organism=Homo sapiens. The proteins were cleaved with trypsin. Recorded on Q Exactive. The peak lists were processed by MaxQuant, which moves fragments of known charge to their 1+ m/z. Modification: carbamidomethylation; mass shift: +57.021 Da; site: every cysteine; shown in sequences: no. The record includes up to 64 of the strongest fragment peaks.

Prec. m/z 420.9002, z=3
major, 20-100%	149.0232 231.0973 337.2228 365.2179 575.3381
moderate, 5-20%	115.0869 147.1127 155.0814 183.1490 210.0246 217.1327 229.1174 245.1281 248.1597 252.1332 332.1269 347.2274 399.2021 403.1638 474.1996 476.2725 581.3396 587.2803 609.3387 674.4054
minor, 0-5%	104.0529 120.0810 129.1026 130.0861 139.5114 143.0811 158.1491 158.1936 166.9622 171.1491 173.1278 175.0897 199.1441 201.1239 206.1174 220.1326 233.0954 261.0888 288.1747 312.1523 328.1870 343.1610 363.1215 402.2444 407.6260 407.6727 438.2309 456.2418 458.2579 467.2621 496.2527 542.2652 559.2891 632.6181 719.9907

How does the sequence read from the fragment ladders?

The precursor, m/z 420.9002 with charge state 3+, has neutral mass 1259.679 Da.

y series read C-terminus first; origin at water plus a proton (19.018):
y1 147.1127: +128.0949 = K
y2 248.1597: +101.0470 = T
y3 347.2274: +99.0677 = V
y4 476.2725: +129.0451 = E
y5 575.3381: +99.0656 = V
y6 674.4054: +99.0673 = V
Remaining mass between the last y ion and MH+: 586.28 = an unassigned stretch

The b-ion series, read from the N-terminus, with a start of 1.007 (one proton):
b2 143.0811: +142.0738 = a mass that would fit A + A
b4 403.1638: +260.0827 = perhaps E + M (order unknown)
b5 474.1996: +71.0358 = A
b6 587.2803: +113.0807 = L/I

These singly charged ions give only part of the sequence: {142.0738}{260.0827}ALVVEVTK. Read L as L or I.

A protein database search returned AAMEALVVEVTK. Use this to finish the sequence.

AA weighs 142.074, for the gap of 142.0738.
ME weighs 260.083, for the gap of 260.0827.
Peptide mass: 1259.680 Da (calculated).

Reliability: 99%
Fragment matches: 147.1127 -> y1, 248.1597 -> y2, 347.2274 -> y3, 476.2725 -> y4, 575.3381 -> y5, 288.1747 -> y5^2, 674.4054 -> y6, 143.0811 -> b2, 403.1638 -> b4, 474.1996 -> b5, 587.2803 -> b6, 129.1026 -> y1-18, 130.0861 -> y1-17, 458.2579 -> y4-18, 115.0869 -> a2, 559.2891 -> a6, 328.1870 -> VVE internal, 332.1269 -> AME internal, 104.0529 -> immonium M